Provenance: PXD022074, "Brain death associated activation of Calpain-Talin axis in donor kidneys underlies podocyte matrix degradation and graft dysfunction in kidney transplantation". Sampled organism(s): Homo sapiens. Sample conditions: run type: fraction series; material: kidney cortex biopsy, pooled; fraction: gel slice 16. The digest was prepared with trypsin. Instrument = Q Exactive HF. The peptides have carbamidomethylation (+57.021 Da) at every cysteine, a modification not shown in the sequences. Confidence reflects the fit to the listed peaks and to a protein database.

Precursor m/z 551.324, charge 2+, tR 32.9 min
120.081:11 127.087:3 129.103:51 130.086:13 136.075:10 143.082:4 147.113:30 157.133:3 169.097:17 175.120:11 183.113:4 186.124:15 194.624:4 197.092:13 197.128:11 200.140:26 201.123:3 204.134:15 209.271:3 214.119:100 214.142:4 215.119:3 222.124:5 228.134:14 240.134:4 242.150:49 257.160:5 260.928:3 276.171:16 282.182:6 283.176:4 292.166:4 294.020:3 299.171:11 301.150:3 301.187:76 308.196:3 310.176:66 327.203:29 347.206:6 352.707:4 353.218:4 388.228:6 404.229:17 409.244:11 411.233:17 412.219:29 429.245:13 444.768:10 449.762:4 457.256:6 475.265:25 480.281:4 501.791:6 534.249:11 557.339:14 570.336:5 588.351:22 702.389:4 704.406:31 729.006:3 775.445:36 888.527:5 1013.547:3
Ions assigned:
* 120.081 = F immonium
* 129.103 = y1-H2O
* 130.086 = y1-NH3
* 147.113 = y1
* 186.124 = a2
* 197.092 = b2-NH3
* 200.140 = int(NL-CO)
* 204.134 = y2
* 214.119 = b2
* 228.134 = int(NL)
* 257.160 = int(KQ)
* 276.171 = int(FK)
* 283.176 = y3-H2O
* 299.171 = int(NLA)
* 301.187 = y3
* 310.176 = b3-NH3
* 327.203 = b3
* 347.206 = int(AFK)
* 352.707 = y6(2+)
* 388.228 = y7(2+)
* 404.229 = int(FKQ)
* 411.233 = y4-H2O
* 412.219 = y4-NH3
* 429.245 = y4
* 444.768 = y8(2+)
* 449.762 = b8(2+)
* 475.265 = int(AFKQ)
* 501.791 = y9(2+)
* 557.339 = y5
* 704.406 = y6
* 775.445 = y7
* 888.527 = y8
Top hit: VNLAFKQPGK [99%]
Mods: none | Calculated monoisotopic mass: 1100.6342 Da | Share of listed intensity explained: 76% | Order taken from the database: none